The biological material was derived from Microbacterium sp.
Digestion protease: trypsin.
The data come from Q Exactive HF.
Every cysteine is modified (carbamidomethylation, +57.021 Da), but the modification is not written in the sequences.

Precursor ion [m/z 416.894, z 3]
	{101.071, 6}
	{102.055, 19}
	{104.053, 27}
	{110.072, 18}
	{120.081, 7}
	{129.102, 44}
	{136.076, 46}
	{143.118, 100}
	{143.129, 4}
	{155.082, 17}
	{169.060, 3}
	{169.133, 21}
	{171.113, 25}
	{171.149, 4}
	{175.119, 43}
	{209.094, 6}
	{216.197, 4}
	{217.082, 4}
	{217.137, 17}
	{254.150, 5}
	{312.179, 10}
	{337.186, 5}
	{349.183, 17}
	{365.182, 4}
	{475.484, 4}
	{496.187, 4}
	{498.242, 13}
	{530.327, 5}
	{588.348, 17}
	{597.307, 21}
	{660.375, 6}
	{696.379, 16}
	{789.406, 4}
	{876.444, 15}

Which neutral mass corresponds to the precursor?
It is 1247.660 Da, since (m/z − 1.00728) × 3 gives that value.

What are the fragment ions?
y1 at 175.12; y2 at 312.18; y4 at 498.24; y5 at 597.31; y6 at 696.38; b2 at 171.11; a2 at 143.12; PG internal at 155.08; PGV internal at 254.15; immonium E at 102.06; immonium H at 110.07

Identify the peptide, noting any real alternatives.
GIEPGVVVGEHR (99%)

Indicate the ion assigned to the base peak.
m/z 143.118 is assigned as a2, that is, the first 2 residues (GI), charge 1+, minus CO.

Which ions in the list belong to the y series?
y1, y2, y4, y5 and y6.

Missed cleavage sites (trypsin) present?
None.